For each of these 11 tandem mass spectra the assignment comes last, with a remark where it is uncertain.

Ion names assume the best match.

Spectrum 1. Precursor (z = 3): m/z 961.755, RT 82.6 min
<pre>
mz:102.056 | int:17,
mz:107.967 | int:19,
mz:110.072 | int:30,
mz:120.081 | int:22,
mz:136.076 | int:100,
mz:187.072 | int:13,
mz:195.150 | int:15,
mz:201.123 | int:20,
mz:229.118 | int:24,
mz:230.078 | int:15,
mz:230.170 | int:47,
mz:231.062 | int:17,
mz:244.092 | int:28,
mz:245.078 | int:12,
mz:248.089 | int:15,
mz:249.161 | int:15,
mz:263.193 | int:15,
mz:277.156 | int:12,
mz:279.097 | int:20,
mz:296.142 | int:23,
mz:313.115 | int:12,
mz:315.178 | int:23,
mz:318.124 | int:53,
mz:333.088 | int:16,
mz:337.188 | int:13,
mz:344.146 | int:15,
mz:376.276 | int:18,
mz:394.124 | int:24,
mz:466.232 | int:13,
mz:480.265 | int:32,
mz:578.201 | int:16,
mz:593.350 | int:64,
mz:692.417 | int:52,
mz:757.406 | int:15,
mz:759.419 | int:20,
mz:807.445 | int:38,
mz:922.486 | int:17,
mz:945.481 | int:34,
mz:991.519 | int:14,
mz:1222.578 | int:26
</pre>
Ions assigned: y2 +ND (248.089) | b2 +[+229.1629]-SY (480.265) | b3 +L (593.350) | b4 +V (692.417) | b5 +D (807.445) | b9 (1222.578) | y2-H2O (230.078) | y2-NH3 (231.062) | internal-ADG (244.092) | internal-DGC[+57.0215] (333.088) | internal-DDI (344.146) | internal-YDD (394.124) | immonium E (102.056) | immonium Y (136.076) | tag ion (230.170)
Proposed peptides: {"[+229.1629]-SYLVDNDGEIYDDIADGC[+57.0215]IYDND": "probable, 85%"}
Mods: a TMT 6/10/11-plex tag on the N-terminus and carbamidomethylation on C18
Protein: FYN-binding protein 1 (Fyb1, O35601)

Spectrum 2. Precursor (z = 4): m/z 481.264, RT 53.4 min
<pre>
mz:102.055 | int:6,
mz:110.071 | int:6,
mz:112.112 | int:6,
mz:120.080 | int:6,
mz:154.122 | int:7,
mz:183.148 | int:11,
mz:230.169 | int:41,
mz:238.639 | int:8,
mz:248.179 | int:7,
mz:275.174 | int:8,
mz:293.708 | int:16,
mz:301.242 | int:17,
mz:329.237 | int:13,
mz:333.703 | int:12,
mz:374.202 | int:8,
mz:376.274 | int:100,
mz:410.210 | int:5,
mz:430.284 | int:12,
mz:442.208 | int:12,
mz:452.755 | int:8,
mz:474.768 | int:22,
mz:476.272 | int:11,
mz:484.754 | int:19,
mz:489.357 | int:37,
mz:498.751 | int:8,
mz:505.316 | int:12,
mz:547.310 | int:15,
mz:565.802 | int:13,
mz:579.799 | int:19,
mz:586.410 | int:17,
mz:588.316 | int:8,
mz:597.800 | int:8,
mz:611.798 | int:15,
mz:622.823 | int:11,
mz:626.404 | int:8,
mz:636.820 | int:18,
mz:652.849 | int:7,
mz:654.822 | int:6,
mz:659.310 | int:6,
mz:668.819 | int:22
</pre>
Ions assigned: y1 +K[+229.1629] (376.274) | y2 +L (489.357) | y3 +P (586.410) | y3²⁺ (293.708) | y6²⁺ +PE[+21.9819]N (474.768) | y9²⁺ +ENI (652.849) | b1 +[+229.1629]-V (329.237) | b2 +M[+15.9949] (476.272) | b3 +A (547.310) | a1 (301.242) | immonium E (102.055) | tag ion (230.169)
Proposed peptides: {"[+229.1629]-VM[+15.9949]AAENIPENPLK[+229.1629] + a sodium ion in place of a proton (+21.982 Da) (site open)": "probable, 90%"}
Protein: Signal transducer and activator of transcription 1 (Stat1, P42225)

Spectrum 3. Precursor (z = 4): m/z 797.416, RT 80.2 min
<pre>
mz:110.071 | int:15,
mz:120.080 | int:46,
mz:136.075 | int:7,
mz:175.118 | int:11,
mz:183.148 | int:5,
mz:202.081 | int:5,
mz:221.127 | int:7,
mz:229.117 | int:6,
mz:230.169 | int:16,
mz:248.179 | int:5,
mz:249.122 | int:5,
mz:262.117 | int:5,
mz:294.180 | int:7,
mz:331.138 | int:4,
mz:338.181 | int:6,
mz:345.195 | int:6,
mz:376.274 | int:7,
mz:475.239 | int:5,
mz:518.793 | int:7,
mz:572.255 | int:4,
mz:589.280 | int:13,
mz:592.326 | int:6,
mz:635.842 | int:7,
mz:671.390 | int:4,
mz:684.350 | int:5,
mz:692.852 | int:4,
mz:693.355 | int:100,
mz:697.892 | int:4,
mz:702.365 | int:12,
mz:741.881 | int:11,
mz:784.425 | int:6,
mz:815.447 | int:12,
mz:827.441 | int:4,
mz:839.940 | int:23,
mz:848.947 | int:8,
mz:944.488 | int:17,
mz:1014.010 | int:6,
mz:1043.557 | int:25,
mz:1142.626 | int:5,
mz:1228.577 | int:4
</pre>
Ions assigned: y1 +R (175.118) | y2 +Y (338.181) | y3 +H (475.239) | y4 +N (589.280) | y5 +I (702.365) | y6 +L (815.447) | y7 +E (944.488) | y8 +V (1043.557) | y9 +V (1142.626) | b5²⁺ (518.793) | b6²⁺ +F (592.326) | b7²⁺ +S (635.842) | b8²⁺ +D (693.355) | b9²⁺ +P (741.881) | b11²⁺ +LT (848.947) | y4-NH3 (572.255) | b8-H2O²⁺ (684.350) | b11-H2O²⁺ (839.940) | b14-H2O²⁺ (1014.010) | internal-NS (202.081) | internal-TF-CO (221.127) | internal-VE (229.117) | internal-TF (249.122) | internal-FN (262.117) | immonium H (110.071) | immonium F (120.080) | immonium Y (136.075) | tag ion (230.169)
Proposed peptides: {"[+229.1629]-D[+57.0215]GK[+229.1629]YGFSDPLTFNSVVELINHYR": "uncertain, 45%"}

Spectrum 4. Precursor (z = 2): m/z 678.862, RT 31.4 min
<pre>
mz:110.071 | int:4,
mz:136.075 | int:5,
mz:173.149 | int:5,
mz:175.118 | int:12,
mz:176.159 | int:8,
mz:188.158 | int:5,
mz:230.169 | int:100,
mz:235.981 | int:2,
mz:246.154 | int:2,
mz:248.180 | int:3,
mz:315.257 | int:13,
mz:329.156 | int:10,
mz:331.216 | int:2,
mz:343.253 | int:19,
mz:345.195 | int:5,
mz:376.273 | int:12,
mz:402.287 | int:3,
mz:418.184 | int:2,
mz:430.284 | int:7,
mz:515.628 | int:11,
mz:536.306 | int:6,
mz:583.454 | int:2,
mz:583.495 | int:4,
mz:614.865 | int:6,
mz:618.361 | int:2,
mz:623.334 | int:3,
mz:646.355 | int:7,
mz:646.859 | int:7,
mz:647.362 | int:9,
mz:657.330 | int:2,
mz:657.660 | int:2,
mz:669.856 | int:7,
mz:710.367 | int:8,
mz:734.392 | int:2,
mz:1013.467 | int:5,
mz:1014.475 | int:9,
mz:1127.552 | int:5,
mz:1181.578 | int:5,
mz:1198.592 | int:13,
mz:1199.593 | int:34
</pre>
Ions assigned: y1 +K[+229.1629] (376.273) | y2 +C[+57.0215] (536.306) | y3 +S (623.334) | y4 +S (710.367) | y7 +SSE (1013.467) | b1 +[+229.1629]-L (343.253) | b2 +S (430.284) | b4 +SE (646.355) | a1 (315.257) | a2 (402.287) | a4 (618.361) | prec-NH3²⁺ (669.856) | tag ion (230.169) | b4+i (647.362) | y7+i (1014.475)
Proposed peptides: {"[+229.1629]-LSSESSC[+57.0215]K[+229.1629] isolated at M+1": "secure, 99%"}
Mods: a TMT 6/10/11-plex tag on the N-terminus, carbamidomethylation on C7 and a TMT 6/10/11-plex tag on K8
Protein: Cytohesin-interacting protein (Cytip, Q91VY6)

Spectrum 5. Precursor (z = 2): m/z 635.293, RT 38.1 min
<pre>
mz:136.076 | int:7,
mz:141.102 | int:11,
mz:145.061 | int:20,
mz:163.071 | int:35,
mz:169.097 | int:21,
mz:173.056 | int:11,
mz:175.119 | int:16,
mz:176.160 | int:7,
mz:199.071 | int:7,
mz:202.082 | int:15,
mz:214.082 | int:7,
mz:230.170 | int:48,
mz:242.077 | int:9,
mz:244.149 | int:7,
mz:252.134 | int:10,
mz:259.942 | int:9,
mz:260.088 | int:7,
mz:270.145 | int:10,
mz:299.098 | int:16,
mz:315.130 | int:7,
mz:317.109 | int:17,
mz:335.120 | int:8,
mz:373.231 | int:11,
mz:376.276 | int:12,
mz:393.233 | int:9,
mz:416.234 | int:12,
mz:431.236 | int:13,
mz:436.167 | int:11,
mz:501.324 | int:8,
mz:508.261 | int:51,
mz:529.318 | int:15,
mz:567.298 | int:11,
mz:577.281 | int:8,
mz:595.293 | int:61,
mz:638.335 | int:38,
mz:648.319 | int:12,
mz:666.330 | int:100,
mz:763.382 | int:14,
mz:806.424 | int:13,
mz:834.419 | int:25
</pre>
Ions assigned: y2 +SG (163.071) | y4 +DG (335.120) | y5 +T (436.167) | b1 +[+229.1629]-Y (393.233) | b2 +D (508.261) | b3 +S (595.293) | b4 +A (666.330) | b5 +P (763.382) | b6 +A (834.419) | y2-H2O (145.061) | y3-H2O (202.082) | y4-H2O (317.109) | b3-H2O (577.281) | b4-H2O (648.319) | a3 (567.298) | a4 (638.335) | a6 (806.424) | internal-AP-CO (141.102) | internal-AP (169.097) | internal-DG (173.056) | internal-DGS-H2O (242.077) | internal-PAT-H2O (252.134) | internal-DGS (260.088) | internal-PAT (270.145) | immonium Y (136.076) | tag ion (230.170)
Proposed peptides: {"[+229.1629]-YDSAPATDGSG": "secure, 99%"}
Mods: a TMT 6/10/11-plex tag on the N-terminus
Protein: Streptavidin (P22629)

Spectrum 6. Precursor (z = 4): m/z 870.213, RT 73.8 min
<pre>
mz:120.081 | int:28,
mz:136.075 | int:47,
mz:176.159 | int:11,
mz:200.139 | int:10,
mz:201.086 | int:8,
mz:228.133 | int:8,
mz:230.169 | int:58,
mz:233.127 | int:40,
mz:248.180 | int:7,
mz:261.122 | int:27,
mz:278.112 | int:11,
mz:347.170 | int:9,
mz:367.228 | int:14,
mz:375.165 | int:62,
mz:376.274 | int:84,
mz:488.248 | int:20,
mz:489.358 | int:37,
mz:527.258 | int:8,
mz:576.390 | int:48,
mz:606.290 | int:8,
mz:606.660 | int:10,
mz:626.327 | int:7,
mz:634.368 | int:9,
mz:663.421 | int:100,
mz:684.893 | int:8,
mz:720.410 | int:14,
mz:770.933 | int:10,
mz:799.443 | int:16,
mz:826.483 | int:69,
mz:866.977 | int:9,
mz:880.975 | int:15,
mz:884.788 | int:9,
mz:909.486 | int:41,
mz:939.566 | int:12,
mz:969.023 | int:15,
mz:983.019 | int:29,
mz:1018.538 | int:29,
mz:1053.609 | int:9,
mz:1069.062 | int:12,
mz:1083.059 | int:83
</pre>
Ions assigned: nothing assigned
Proposed peptides: unknown

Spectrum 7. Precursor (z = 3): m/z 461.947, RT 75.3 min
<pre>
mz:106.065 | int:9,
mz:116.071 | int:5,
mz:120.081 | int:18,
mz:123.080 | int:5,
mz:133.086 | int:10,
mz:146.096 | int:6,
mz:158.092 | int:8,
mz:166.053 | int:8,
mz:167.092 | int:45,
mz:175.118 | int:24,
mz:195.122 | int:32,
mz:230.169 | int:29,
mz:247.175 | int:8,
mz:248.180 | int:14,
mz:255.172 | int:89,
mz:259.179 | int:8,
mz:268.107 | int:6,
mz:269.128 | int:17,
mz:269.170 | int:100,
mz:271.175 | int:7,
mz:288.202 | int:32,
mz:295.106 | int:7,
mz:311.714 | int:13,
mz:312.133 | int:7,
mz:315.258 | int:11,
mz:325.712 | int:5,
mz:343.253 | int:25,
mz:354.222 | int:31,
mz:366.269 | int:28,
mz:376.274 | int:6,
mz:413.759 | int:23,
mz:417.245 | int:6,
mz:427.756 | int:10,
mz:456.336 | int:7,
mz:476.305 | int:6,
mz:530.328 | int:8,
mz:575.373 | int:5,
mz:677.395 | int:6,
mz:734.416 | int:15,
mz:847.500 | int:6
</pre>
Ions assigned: y1 +R (175.118) | y2 +I (288.202) | y3 +E (417.245) | y4 +I (530.328) | y5 +F (677.395) | y6 +G (734.416) | y7 +L (847.500) | b1 +[+229.1629]-L (343.253) | b2²⁺ +H[+57.0215] (269.170) | b3²⁺ +L (325.712) | b4²⁺ +G (354.222) | b5²⁺ +F (427.756) | y1-NH3 (158.092) | y2-NH3 (271.175) | a1 (315.258) | immonium F (120.081) | tag ion (230.169)
Proposed peptides: {"[+229.1629]-LH[+57.0215]LGFIEIR": "probable, 90%"}
Mods: a TMT 6/10/11-plex tag on the N-terminus and carbamidomethylation on H2
Protein: Putative RNA-binding protein Luc7-like 2 (Luc7l2, Q7TNC4)

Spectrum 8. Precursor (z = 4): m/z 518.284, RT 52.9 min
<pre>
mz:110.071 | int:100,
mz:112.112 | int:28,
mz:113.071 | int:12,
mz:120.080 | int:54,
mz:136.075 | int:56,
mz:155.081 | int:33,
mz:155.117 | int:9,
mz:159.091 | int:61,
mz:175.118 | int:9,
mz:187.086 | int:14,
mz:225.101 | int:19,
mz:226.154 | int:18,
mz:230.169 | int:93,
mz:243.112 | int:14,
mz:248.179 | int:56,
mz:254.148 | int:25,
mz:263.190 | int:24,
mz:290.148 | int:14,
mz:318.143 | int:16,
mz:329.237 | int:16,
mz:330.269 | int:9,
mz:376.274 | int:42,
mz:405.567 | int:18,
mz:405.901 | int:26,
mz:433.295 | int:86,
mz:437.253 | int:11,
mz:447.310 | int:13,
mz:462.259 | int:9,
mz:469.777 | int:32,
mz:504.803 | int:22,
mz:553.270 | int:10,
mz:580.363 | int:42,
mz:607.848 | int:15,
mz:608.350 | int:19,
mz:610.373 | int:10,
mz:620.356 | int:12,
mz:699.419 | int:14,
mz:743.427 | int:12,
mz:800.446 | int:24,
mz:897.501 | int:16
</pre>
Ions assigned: nothing assigned
Proposed peptides: no reliable match

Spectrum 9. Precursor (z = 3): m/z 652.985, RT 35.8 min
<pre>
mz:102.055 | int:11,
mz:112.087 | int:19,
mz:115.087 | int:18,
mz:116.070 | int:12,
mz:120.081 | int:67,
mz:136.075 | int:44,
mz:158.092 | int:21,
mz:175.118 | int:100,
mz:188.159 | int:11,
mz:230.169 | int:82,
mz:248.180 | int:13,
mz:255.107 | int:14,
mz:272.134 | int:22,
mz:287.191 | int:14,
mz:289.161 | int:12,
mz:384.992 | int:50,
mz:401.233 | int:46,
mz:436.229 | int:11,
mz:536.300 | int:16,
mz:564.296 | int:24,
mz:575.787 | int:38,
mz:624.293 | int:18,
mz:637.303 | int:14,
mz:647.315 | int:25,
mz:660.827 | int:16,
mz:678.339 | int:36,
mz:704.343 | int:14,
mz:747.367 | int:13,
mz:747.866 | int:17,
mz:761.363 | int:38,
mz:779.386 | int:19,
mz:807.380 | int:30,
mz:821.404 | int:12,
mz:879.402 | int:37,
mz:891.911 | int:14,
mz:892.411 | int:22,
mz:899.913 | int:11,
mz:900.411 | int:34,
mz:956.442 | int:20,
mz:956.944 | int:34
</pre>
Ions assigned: y1 +R (175.118) | y2 +N (289.161) | y3 +F (436.229) | y5 +SN (637.303) | y8 +GGQ (879.402) | y10²⁺ +SR[+28.0313] (575.787) | b1 +[+229.1629]-G (287.191) | b2 +N (401.233) | b3 +Y (564.296) | b4 +N (678.339) | b5 +E (807.380) | b10²⁺ (660.827) | b11²⁺ +S (704.343) | b12²⁺ +N (761.363) | b14²⁺ +FN (891.911) | y1-NH3 (158.092) | y2-NH3 (272.134) | a3 (536.300) | a5 (779.386) | prec-NH3³⁺ (647.315) | immonium E (102.055) | immonium R-NH3 (112.087) | immonium F (120.081) | immonium Y (136.075) | tag ion (230.169) | b14²⁺+i (892.411)
Proposed peptides: {"[+229.1629]-GNYNESR[+28.0313]GGQSNFNR": "probable, 90%"}
Mods: a TMT 6/10/11-plex tag on the N-terminus and dimethylation on R7
Protein: Protein virilizer homolog (Virma, A2AIV2)

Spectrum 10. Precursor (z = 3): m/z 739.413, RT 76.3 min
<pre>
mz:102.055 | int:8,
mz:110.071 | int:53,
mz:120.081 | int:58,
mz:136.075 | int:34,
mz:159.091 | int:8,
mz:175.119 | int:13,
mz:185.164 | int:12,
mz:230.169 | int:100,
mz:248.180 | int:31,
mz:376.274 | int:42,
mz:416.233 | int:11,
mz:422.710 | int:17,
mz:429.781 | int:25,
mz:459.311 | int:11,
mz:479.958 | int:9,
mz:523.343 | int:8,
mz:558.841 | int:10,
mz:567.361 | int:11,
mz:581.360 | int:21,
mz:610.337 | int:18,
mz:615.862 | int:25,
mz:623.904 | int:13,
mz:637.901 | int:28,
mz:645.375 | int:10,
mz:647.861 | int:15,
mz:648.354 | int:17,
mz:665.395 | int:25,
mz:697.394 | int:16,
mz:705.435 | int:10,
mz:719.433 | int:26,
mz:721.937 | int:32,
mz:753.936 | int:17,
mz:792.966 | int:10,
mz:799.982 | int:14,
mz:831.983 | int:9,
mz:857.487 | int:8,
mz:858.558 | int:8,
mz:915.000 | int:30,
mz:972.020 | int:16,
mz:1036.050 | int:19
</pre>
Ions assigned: y1 +K[+229.1629] (376.274) | y2 +F (523.343) | b2 +[+229.1629]-AD (416.233) | b5²⁺ +YHQ (422.710) | immonium H (110.071) | immonium F (120.081) | immonium Y (136.075) | tag ion (230.169)
Proposed peptides: {"[+229.1629]-ADYHQVLGHTLDIFK[+229.1629] isolated at M+1": "uncertain, 45%"}

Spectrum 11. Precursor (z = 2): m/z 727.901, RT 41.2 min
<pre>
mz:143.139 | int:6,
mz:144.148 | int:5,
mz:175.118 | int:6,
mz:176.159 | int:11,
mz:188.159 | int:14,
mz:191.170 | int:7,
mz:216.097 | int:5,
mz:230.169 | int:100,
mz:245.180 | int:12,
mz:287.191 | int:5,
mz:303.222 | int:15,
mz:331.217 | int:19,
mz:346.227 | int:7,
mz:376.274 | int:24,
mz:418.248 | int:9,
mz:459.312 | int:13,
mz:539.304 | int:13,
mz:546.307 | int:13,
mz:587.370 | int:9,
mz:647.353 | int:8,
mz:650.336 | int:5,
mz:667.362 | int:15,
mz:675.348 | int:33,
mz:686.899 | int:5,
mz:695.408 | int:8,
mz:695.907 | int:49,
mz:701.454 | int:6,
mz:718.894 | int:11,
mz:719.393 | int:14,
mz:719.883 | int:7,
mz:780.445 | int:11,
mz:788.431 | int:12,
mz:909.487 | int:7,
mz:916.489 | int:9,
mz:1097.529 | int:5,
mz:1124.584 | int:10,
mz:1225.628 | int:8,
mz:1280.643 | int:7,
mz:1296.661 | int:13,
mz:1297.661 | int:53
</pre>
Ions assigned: y1 +K[+229.1629] (376.274) | y2 +M[+31.9898] (539.304) | y3 +Q (667.362) | y4 +I (780.445) | y5 +E (909.487) | y7 +SQ (1124.584) | b1 +[+229.1629]-T (331.217) | b2 +S (418.248) | b3 +Q (546.307) | b4 +E (675.348) | b5 +I (788.431) | b6 +Q (916.489) | y3-NH3 (650.336) | a1 (303.222) | a4 (647.353) | prec-H2O²⁺ (718.894) | tag ion (230.169) | prec-H2O²⁺+i (719.393)
Proposed peptides: {"[+229.1629]-TSQEIQM[+31.9898]K[+229.1629]": "uncertain, 45%", "[+229.1629]-TSQELQM[+31.9898]K[+229.1629]": "uncertain, 45%"}
These differ only by I and L, which have the same mass.

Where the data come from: This sample is of Mus musculus origin. Proteins were digested with trypsin. Precursors were fragmented using HCD; instrument: Q Exactive Plus.